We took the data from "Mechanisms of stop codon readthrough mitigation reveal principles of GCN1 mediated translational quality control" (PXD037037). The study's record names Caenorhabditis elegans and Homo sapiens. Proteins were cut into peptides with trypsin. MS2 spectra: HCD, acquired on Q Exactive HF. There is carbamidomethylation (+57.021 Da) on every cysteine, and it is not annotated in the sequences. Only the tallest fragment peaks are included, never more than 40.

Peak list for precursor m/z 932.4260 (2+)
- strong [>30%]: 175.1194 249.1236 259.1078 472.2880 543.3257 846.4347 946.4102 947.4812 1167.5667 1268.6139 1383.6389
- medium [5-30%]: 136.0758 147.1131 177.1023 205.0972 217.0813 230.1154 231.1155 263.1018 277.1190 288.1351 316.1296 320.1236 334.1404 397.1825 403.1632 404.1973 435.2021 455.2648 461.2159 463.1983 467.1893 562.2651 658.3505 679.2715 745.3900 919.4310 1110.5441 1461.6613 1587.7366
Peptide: EFGFDTGYTTSDAPSIR
Chance of being right: 99%
Not ruled out: -
Mods: none
Chemical formula: C82H118N20O30
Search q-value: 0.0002
Species: Caenorhabditis elegans
Precursor neutral mass: 1862.837 Da
Assignments:
136.08  imm. Y
175.12  y1
177.10  FG-CO internal
205.10  FG internal
217.08  DT internal
249.12  a2
259.11  b2-H2O
263.10  FD internal
277.12  b2
316.13  b3-H2O
320.12  GFD internal
334.14  b3
455.26  y4-NH3
463.20  b4-H2O
472.29  y4
543.33  y5
658.35  y6
679.27  b6-H2O
745.39  y7
846.43  y8
947.48  y9
1110.54  y10
1167.57  y11
1268.61  y12
1383.64  y13
1587.74  y15